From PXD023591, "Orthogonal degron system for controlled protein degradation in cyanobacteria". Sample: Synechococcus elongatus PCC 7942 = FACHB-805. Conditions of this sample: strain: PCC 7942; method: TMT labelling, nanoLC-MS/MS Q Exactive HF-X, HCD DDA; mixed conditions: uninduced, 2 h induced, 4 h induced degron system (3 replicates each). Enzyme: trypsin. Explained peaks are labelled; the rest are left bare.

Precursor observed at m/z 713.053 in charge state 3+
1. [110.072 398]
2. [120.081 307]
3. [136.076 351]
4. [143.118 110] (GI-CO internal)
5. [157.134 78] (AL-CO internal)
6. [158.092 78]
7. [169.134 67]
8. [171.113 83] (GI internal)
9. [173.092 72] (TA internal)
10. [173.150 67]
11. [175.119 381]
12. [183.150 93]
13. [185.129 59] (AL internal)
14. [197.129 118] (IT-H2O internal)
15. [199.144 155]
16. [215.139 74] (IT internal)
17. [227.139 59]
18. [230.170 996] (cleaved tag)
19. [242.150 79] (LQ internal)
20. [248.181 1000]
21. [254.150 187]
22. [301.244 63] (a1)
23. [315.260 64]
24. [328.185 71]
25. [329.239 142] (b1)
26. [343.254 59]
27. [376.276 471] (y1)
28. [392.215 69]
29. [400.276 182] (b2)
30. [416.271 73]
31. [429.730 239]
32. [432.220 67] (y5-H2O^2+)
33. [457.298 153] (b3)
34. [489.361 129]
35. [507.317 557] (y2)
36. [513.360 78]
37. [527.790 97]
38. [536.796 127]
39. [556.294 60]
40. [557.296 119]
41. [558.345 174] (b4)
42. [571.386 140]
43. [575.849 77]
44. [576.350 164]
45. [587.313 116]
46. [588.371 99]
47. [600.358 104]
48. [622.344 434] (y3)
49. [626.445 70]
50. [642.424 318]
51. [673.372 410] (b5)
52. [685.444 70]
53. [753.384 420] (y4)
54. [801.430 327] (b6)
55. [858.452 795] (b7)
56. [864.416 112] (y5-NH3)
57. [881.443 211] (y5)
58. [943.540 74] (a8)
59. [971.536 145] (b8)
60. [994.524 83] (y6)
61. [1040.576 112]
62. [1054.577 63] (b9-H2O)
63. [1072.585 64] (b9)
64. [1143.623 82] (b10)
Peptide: [+229.1629]-VAGTDQGITALQMDMK[+229.1629] (high)
Modifications: a TMT 6/10/11-plex tag on the N-terminus and a TMT 6/10/11-plex tag on K16
Chemical formula: C85[13C]8H159N21[15N]2O29S2
Monoisotopic mass: 2136.1325 Da
Matched intensity: 54%
Backbone bonds with an ion: 15 of 15
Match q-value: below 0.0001
Observed mass: 2136.137 Da
Order not fixed by the main ion series: none